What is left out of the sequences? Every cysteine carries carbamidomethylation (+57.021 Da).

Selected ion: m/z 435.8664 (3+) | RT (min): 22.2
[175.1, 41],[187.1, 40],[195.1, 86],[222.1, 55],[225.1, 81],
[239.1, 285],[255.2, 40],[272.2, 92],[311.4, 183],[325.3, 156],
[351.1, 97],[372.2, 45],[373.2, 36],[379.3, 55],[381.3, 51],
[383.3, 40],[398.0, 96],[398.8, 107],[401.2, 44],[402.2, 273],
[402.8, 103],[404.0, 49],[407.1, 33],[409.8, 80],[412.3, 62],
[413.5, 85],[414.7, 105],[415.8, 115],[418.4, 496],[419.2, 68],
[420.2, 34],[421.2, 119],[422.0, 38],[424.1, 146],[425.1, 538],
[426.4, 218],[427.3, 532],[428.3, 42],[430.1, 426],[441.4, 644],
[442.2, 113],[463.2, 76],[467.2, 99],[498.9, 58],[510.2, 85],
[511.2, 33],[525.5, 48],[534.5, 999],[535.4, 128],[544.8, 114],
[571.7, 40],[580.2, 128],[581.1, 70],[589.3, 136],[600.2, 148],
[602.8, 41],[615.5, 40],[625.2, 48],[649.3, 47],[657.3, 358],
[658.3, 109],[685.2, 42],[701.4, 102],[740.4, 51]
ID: THADSHFEYAK
How sure: 0.99
PTMs: none
Molecular formula: C58H80N16O19
Mass error: -0.9 ppm
Bonds covered: 10 of 10
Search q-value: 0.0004
Source protein: Uncharacterized oxidoreductase YhhX (yhhX, P46853)
Residues: 73-83
Observed mass: 1304.577 Da
Termini: one end was not made by the enzyme
Order not fixed by the main ion series: none
Ion assignments: 239.1 is b2, 325.3 is b6++, 381.3 is y3, 398.0 is y6++, 398.8 is b7++, 425.1 is b4, 430.1 is parent-H2O+++, 441.4 is y7++, 463.2 is b8++, 498.9 is y8++, 510.2 is y4, 511.2 is y4 13C, 534.5 is y9++, 544.8 is b9++, 580.2 is b10++, 602.8 is y10++, 649.3 is b6, 657.3 is y5, 658.3 is y5 13C

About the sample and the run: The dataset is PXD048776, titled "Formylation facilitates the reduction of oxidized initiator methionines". The material is from Escherichia coli. Recorded for this sample: method: C18 nanoLC, Orbitrap Fusion Lumos, positive mode, DDA CID. The digesting enzyme was trypsin. Note that fragmentation was by CID. Fragment m/z values are accurate only to about 0.5.